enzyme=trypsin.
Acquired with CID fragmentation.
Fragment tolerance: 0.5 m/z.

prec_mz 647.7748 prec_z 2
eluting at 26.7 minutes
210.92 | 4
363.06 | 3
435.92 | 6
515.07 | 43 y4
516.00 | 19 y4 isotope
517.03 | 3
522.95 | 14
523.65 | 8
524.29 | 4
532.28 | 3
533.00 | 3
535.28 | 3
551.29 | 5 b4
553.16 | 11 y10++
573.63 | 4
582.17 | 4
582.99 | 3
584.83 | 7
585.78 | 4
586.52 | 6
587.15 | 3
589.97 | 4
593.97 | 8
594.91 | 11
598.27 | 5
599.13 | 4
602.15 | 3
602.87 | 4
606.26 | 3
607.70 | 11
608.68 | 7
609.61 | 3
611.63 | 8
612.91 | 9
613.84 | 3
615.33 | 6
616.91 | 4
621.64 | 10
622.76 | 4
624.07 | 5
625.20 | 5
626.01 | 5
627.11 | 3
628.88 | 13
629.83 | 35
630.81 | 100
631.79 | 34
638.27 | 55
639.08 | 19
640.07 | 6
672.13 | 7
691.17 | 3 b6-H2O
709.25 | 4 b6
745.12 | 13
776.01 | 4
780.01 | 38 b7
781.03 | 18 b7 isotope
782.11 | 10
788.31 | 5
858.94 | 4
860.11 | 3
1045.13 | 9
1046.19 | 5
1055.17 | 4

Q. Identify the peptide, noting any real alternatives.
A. [Acetyl]-M[Oxidation]M[Oxidation]VDTGAPENR
Est. probability: 95%

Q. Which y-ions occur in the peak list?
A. y4 and y10.

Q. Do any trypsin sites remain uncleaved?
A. None present.